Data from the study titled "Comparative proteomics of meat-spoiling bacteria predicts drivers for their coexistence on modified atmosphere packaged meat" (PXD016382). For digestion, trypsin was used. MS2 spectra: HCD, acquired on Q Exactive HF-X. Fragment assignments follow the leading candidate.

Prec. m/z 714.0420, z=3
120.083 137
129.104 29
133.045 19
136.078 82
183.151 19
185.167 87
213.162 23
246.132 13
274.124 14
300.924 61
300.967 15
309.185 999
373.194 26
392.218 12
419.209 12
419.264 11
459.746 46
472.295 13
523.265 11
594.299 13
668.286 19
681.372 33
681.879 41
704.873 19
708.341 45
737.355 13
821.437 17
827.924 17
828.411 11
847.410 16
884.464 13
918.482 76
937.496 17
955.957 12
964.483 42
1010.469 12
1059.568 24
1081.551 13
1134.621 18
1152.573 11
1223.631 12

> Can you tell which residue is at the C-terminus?
That is lysine (K).

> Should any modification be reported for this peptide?
Yes, it carries carbamidomethylation on C3.

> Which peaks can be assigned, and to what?
392.22 -> y4, 523.27 -> y5, 594.30 -> y6, 708.34 -> y7, 821.44 -> y8, 918.48 -> y9, 459.75 -> y9^2, 1081.55 -> y10, 1152.57 -> y11, 1223.63 -> y12, 827.92 -> y16^2, 884.46 -> y17^2, 964.48 -> y18^2, 213.16 -> b2, 373.19 -> b3, 1059.57 -> b10, 129.10 -> y1-H2O, 955.96 -> y18-NH3^2, 185.17 -> a2, 133.05 -> imm C(cam), 136.08 -> imm Y

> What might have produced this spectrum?
VIC(+57.02)LSTDKAAYPINAMGTSK - confident, 99%

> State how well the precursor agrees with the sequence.
Theory gives m/z 714.0307; the error is then +15.8 ppm.

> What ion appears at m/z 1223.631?
For m/z 1223.631, the assignment is y12: the last 12 residues (AAYPINAMGTSK), charge 1+.

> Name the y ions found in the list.
y4, y5, y6, y7, y8, y9, y10, y11, y12, y16, y17 and y18.